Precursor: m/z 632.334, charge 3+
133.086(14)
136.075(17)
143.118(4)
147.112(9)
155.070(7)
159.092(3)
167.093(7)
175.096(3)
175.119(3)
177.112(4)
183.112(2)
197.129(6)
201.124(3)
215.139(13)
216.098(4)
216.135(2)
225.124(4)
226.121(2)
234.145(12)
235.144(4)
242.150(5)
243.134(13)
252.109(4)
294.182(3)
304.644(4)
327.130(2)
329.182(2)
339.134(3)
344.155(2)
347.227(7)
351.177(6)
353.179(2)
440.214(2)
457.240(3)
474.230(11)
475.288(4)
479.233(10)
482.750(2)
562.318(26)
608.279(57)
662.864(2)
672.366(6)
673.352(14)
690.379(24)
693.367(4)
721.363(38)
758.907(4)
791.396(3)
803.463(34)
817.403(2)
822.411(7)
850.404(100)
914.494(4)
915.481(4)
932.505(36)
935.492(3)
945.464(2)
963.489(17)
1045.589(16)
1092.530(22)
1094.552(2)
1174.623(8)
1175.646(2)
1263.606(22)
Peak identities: 136.075 = Y immonium | 147.112 = y1 | 183.112 = b2-NH3 | 216.135 = y2-H2O | 234.145 = y2 | 914.494 = y9-H2O | 915.481 = y9-NH3 | 932.505 = y9 | 935.492 = a8 | 963.489 = b8 | 1175.646 = y11
Likeliest peptide: KADYELSRNVLDGISSK
Reliability: probable, 90%
Modified residues: none; Molecular formula: C81H135N23O29; Neutral mass: 1893.980 Da; Residues the ladder does not order: K1-L6, S7-R8, N9-S15

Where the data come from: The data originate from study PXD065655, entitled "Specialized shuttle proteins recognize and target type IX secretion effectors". The origin of the sample is Flavobacterium johnsoniae. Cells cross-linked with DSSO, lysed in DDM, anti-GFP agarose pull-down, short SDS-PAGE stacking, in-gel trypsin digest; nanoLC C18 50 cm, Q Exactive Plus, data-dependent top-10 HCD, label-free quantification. Sample details: strain: CJ1827 (streptomycin-resistant derivative of ATCC 17061); material: cell lysate; medium: Casitone Yeast Extract (CYE); extract: anti-GFP co-immunoprecipitation after DSSO cross-linking. The digestion used trypsin. Acquired on Q Exactive Plus. Multiply charged fragments may be listed at their singly charged m/z, since the data were charge-deconvoluted.